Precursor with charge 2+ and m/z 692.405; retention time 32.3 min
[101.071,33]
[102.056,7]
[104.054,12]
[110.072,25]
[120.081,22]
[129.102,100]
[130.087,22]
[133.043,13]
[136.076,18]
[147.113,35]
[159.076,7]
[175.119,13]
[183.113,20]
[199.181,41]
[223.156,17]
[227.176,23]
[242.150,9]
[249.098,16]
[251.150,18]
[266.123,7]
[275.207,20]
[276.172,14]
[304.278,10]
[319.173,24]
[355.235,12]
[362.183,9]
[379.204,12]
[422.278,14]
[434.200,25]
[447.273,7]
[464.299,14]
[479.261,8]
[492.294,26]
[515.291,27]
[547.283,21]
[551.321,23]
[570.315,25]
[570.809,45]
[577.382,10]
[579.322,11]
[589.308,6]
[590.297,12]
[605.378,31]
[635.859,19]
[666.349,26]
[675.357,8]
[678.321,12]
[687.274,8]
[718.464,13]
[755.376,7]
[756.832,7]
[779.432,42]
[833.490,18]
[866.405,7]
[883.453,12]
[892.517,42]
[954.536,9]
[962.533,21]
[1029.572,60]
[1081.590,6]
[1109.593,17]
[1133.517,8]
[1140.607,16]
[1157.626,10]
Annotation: 147.113 is y1; 275.207 is y2; 422.278 is y3; 551.321 is y4; 666.349 is y5; 779.432 is y6; 892.517 is y7; 1029.572 is y8; 515.291 is y8++; 1157.626 is y9; 579.322 is y9++; 635.859 is y10++; 227.176 is b2; 355.235 is b3; 492.294 is b4; 605.378 is b5; 718.464 is b6; 833.490 is b7; 962.533 is b8; 1109.593 is b9; 129.102 is y1-H2O; 130.087 is y1-NH3; 1140.607 is y9-NH3; 570.315 is y9-H2O++; 570.809 is y9-NH3++; 199.181 is a2; 464.299 is a4; 577.382 is a5; 223.156 is int HL-CO; 242.150 is int LQ; 251.150 is int HL; 266.123 is int QH; 276.172 is int FK; 479.261 is int HLID; 101.071 is Q immonium; 102.056 is E immonium; 110.072 is H immonium; 120.081 is F immonium
Sequences that fit:
1. ILQHLIDEFKK | high
PTMs: none | Chemical formula: C65H106N16O17 | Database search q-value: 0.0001 | Protein: Heat shock protein (TGGT1_251780, S7V012) | Organism: Toxoplasma gondii

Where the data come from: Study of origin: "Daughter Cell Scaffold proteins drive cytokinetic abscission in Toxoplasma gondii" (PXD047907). Organism: Toxoplasma gondii GT1. Recorded for this sample: material: tachyzoites. Digested with trypsin. Acquisition was done on Q Exactive.